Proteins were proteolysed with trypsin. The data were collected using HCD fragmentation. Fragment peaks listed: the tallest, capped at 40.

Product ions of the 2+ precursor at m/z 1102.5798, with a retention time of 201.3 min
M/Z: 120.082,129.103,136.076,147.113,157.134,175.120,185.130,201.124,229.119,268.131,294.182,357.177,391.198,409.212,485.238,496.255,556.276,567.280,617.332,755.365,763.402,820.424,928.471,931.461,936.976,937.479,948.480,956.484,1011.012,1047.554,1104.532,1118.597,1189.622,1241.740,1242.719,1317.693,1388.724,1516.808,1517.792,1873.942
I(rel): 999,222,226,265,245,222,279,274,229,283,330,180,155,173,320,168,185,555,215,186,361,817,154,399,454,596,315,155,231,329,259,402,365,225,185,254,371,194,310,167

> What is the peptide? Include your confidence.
{"ALFPSTAQAQAAVQGPVGTDFK": 0.99}

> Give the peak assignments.
y1 at 147.113 | y2 at 294.182 | y3 at 409.212 | y5 at 567.280 | y7 at 763.402 | y8 at 820.424 | y9 at 948.480 | y10 at 1047.554 | y11 at 1118.597 | y12 at 1189.622 | y13 at 1317.693 | y14 at 1388.724 | y19++ at 936.976 | b2 at 185.130 | b6 at 617.332 | y1-H2O at 129.103 | y3-H2O at 391.198 | y9-NH3 at 931.461 | y19-NH3++ at 928.471 | a2 at 157.134 | int PSTA at 357.177 | int PSTAQ at 485.238 | int PSTAQA at 556.276 | imm F at 120.082 | y19++ isotope at 937.479

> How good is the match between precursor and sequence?
Error +8.0 ppm vs. calculated m/z 1102.5709.

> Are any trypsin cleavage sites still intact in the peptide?
Zero.

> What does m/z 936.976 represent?
The annotation at m/z 936.976 is y19++, which stands for the last 19 residues (PSTAQAQAAVQGPVGTDFK), charge 2+.